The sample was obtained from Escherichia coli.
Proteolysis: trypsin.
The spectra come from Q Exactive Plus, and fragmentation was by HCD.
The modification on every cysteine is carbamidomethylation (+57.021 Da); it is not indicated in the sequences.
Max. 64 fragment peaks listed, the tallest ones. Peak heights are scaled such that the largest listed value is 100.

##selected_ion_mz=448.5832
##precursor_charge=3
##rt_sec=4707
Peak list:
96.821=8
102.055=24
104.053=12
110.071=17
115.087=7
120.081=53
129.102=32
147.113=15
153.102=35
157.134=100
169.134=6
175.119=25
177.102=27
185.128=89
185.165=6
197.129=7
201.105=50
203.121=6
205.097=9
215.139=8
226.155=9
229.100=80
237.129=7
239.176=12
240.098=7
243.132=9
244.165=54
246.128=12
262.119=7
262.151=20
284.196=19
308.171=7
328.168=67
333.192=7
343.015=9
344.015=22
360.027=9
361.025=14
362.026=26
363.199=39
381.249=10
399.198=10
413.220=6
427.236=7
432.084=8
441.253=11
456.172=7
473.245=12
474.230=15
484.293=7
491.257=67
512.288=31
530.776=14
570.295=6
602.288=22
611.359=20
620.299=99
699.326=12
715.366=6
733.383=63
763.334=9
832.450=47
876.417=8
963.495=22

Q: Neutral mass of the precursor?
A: Neutral mass: 1342.728 Da; formula: (m/z − 1.00728) × 3.

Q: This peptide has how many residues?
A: The peptide has 12 residues.

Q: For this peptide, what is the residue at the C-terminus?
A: Arginine, R.

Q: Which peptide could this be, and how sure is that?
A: ALVPMVIEQTSR
Probability: 0.99

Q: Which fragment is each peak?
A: 175.119 is y1+; 262.151 is y2+; 363.199 is y3+; 491.257 is y4+; 620.299 is y5+; 733.383 is y6+; 832.450 is y7+; 963.495 is y8+; 530.776 is y9++; 185.128 is b2+; 284.196 is b3+; 381.249 is b4+; 512.288 is b5+; 611.359 is b6+; 473.245 is y4-H2O+; 474.230 is y4-NH3+; 237.129 is y4-H2O++; 602.288 is y5-H2O+; 715.366 is y6-H2O+; 157.134 is a2+; 484.293 is a5+; 169.134 is VP-CO internal; 197.129 is VP internal; 201.105 is PM-CO internal; 215.139 is IE-CO internal; 229.100 is PM internal; 243.132 is IE internal; 328.168 is VPM internal; 427.236 is VPMV internal; 441.253 is LVPM internal; 570.295 is PMVIE internal; 102.055 is imm E; 104.053 is imm M

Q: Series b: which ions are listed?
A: b2, b3, b4, b5 and b6.